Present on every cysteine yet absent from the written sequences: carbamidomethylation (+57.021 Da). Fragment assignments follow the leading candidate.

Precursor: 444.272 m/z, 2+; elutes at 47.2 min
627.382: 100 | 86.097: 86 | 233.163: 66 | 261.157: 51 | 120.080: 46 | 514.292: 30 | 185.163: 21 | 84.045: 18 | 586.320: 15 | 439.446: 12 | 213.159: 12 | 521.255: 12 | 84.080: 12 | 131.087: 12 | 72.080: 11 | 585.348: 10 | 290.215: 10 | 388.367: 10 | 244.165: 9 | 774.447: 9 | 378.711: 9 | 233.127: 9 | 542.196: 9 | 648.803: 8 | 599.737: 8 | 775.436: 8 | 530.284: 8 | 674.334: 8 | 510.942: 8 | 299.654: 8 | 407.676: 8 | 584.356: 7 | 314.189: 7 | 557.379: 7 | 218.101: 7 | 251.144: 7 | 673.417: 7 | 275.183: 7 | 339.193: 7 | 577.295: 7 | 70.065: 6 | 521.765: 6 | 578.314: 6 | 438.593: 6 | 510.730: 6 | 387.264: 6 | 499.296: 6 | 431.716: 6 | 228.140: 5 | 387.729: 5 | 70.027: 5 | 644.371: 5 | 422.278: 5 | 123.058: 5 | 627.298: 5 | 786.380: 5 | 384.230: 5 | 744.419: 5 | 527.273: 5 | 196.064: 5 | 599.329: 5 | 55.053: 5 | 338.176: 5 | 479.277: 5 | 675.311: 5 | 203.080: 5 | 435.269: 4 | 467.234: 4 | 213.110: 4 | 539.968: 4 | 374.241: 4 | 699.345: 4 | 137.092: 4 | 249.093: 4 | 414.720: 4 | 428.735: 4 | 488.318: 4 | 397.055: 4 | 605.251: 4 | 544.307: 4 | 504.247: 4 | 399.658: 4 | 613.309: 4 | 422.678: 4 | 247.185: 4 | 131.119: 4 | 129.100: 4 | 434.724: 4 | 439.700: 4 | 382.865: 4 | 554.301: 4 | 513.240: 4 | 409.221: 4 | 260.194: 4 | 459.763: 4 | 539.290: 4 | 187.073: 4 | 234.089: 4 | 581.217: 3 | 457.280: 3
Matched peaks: 70.065 [P immonium], 72.080 [V immonium], 84.080 [K-NH3 immonium], 86.097 [L/I immonium], 120.080 [F immonium], 233.163 [a2], 244.165 [y2], 261.157 [b2], 314.189 [y6(2+)], 374.241 [b3], 387.729 [y7(2+)], 435.269 [precursor-H2O(2+)], 457.280 [y4], 514.292 [y5], 627.382 [y6], 644.371 [b6], 774.447 [y7]
First choice: LFIGNVPK [fairly confident]
Modified residues: none | Theoretical neutral mass: 886.5276 Da | Protein match: Heterogeneous nuclear ribonucleoprotein Q (L484_023435, W9RDC0) | Order not fixed by the main ion series: N5-V6, P7-K8

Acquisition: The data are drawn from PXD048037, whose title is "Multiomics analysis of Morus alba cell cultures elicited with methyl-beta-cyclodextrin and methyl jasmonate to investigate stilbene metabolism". Taxonomy: Morus alba. Conditions of this sample: material: suspension culture cells; extract: total protein, phenol extraction, tryptic digest. Protease used: trypsin. Instrument: 6550 iFunnel Q-TOF LC/MS (fragmentation by CID).